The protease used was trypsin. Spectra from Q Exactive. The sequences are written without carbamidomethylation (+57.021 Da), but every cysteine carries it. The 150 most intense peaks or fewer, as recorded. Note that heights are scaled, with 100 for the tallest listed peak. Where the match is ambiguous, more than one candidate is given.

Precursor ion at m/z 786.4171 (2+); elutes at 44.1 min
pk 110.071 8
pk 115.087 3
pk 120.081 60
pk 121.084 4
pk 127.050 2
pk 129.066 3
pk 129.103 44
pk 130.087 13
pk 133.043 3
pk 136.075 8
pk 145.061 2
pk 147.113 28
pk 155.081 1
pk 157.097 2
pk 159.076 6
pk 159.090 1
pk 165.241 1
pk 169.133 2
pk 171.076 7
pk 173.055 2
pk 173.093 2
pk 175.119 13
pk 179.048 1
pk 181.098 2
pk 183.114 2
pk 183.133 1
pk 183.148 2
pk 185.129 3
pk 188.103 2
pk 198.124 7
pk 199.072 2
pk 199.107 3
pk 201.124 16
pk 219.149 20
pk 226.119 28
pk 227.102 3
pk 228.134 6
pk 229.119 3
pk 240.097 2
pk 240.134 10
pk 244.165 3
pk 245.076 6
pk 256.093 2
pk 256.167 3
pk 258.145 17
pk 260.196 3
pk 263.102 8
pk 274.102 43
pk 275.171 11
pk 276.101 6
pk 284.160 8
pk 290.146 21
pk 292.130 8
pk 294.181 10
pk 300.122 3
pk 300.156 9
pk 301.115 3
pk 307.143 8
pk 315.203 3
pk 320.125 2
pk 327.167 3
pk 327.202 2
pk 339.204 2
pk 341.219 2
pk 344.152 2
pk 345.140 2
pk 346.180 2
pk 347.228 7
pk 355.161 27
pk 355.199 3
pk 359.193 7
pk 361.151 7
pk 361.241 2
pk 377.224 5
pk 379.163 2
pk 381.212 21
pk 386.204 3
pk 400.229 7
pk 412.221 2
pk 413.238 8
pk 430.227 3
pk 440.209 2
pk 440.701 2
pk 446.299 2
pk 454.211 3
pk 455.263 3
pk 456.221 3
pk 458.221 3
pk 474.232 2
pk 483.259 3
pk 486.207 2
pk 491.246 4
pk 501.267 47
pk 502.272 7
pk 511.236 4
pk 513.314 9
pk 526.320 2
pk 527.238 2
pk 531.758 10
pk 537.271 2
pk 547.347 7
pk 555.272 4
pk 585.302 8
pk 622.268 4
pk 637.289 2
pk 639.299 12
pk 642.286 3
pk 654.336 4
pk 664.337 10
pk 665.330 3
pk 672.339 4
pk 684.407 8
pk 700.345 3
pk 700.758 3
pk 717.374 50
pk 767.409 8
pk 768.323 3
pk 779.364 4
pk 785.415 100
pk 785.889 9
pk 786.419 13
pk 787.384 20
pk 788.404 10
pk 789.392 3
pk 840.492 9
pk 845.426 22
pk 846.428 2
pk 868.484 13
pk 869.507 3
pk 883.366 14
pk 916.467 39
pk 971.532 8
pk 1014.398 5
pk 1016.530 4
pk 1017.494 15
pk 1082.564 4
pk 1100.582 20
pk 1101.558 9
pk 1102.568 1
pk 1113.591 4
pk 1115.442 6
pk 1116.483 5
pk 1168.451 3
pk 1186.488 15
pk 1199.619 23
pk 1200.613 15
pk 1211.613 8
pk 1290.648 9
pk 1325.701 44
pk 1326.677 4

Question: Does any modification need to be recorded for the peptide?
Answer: No reportable modification.

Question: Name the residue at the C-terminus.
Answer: K, that is, lysine.

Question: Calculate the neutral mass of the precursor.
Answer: Neutral mass = 2 × (m/z − 1.00728) = 1570.820 Da.

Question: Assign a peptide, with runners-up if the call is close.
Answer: FVPQEMGVHTVTVK (0.99)

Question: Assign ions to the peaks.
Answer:
ion	m/z
imm. H	110.071
imm. F	120.081
imm. F 13C	121.084
y1-H2O	129.103
y1-NH3	130.087
y1	147.113
a2	219.149
y3	347.228
int. PQE	355.161
y4	446.299
int. PQEM	486.207
y5	547.347
y12-H2O++	654.336
y6	684.407
prec++	786.419
y8	840.492
y9	971.532
y10-H2O	1082.564
y10	1100.582
y11-NH3	1211.613
y12	1325.701
b12	1326.677